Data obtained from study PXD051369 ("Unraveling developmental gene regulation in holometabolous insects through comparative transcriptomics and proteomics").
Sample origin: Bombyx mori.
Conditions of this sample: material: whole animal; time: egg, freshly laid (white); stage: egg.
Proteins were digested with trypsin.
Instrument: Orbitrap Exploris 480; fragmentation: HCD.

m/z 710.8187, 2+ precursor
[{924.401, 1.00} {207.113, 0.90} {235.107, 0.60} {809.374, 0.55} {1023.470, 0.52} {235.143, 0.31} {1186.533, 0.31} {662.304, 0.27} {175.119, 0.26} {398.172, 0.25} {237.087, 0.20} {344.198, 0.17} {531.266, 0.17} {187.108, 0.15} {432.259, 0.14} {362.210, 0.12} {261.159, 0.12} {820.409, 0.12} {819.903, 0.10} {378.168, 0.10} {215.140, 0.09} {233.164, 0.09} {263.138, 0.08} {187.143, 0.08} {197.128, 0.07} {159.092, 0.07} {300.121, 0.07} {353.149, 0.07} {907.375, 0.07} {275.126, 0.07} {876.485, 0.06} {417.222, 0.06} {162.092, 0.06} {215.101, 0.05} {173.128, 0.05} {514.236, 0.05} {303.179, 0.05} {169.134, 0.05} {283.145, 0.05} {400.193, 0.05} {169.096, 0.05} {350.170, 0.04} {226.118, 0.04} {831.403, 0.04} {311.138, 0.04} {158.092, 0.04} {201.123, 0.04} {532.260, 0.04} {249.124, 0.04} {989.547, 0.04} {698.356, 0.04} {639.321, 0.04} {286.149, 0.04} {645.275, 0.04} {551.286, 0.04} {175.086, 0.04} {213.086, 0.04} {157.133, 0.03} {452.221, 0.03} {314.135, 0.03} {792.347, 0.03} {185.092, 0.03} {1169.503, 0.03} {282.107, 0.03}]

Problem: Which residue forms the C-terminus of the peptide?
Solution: R (arginine).

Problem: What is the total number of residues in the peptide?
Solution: 11 residues long.

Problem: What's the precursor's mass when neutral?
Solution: Neutral mass = 2 × (m/z − 1.00728) = 1419.623 Da.

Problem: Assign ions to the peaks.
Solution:
175.12  y1 +R
303.18  y2 +Q
417.22  y3 +N
531.27  y4 +N
662.30  y5 +M
809.37  y6 +F
924.40  y7 +D
1023.47  y8 +V
1186.53  y9 +Y
235.11  b2 +SF
398.17  b3 +Y
158.09  y1-17
286.15  y2-17
400.19  y3-17
514.24  y4-17
645.28  y5-17
792.35  y6-17
907.38  y7-17
1169.50  y9-17
207.11  a2
187.11  internal-VD-28
215.10  internal-VD
235.14  internal-YV-28
263.14  internal-YV
283.15  internal-FY-28
311.14  internal-FY
378.17  internal-YVD

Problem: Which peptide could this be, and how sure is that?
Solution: SFYVDFMNNQR
P(correct): 0.99

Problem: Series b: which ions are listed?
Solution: b2 and b3.